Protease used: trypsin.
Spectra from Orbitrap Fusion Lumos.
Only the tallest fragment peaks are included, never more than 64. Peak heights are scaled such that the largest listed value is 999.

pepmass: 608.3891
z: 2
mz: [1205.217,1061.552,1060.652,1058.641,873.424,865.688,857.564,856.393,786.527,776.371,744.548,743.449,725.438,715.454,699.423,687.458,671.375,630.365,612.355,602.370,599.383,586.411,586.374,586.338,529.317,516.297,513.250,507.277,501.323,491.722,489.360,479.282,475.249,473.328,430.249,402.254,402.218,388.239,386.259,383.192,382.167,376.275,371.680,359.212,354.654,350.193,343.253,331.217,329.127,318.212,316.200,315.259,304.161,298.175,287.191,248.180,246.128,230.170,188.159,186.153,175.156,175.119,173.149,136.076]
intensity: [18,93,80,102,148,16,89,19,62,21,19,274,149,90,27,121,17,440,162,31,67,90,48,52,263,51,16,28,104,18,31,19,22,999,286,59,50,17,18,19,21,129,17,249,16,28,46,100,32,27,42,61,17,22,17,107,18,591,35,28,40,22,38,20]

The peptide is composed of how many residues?
7 amino acid residues.

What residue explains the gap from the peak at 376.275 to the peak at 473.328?
The separation is 97.053, consistent with proline (P) at residue mass 97.053.

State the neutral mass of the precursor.
Mass (neutral) 1214.764 Da, computed as (m/z − 1.00728) × 2.

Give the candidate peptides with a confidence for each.
[+229.1629]-EAVTIPK[+229.1629] (confident, 99%)

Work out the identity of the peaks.
473.328: y2; 230.170: intact tag; 630.365: b4; 430.249: b2; 743.449: b5; 529.317: b3; 359.212: b1; 612.355: b4-H2O; 725.438: b5-H2O; 376.275: y1; 687.458: y4; 501.323: a3; 331.217: a1; 586.411: y3; 715.454: a5; 857.564: y6; 599.383: prec-H2O²⁺; 786.527: y5; 402.254: a2; 602.370: a4

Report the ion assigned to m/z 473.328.
That's y2 at m/z 473.328, in other words the last 2 residues (PK), charge 1+.